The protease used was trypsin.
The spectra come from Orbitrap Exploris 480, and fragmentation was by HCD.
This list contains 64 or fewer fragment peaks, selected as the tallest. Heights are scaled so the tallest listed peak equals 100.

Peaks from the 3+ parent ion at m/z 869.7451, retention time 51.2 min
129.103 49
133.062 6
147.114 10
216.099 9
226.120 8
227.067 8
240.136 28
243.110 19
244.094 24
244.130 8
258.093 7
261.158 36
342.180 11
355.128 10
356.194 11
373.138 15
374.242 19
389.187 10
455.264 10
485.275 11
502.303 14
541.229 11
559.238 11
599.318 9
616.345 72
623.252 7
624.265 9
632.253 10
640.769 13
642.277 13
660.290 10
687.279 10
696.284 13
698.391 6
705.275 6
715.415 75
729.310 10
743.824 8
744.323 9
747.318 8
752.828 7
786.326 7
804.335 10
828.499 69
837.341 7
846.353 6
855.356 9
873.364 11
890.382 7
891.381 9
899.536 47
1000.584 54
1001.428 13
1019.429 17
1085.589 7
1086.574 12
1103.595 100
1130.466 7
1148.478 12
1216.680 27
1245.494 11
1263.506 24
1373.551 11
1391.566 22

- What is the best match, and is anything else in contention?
  1. EKDGETSGSQEDQLCTALVNQLNK, probability 0.99

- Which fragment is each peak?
  147.114,y1
261.158,y2
374.242,y3
502.303,y4
616.345,y5
715.415,y6
828.499,y7
899.536,y8
1000.584,y9
1103.595,y10
1216.680,y11
559.238,b5
660.290,b6
747.318,b7
804.335,b8
891.381,b9
1019.429,b10
1148.478,b11
1263.506,b12
632.253,b12 2+
1391.566,b13
696.284,b13 2+
752.828,b14 2+
890.382,b17 2+
129.103,y1-H2O
244.130,y2-NH3
485.275,y4-NH3
599.318,y5-NH3
698.391,y6-NH3
1085.589,y10-H2O
1086.574,y10-NH3
240.136,b2-H2O
541.229,b5-H2O
642.277,b6-H2O
729.310,b7-H2O
786.326,b8-H2O
873.364,b9-H2O
1001.428,b10-H2O
1130.466,b11-H2O
1245.494,b12-H2O
623.252,b12-H2O 2+
1373.551,b13-H2O
687.279,b13-H2O 2+
743.824,b14-H2O 2+
216.099,internal-SQ
243.110,internal-NQ
244.094,internal-DQ
342.180,internal-VNQ
355.128,internal-QED-H2O
356.194,internal-NQL
373.138,internal-QED
389.187,internal-LCTA
455.264,internal-LVNQ
744.323,b14-H2O 2+ 13C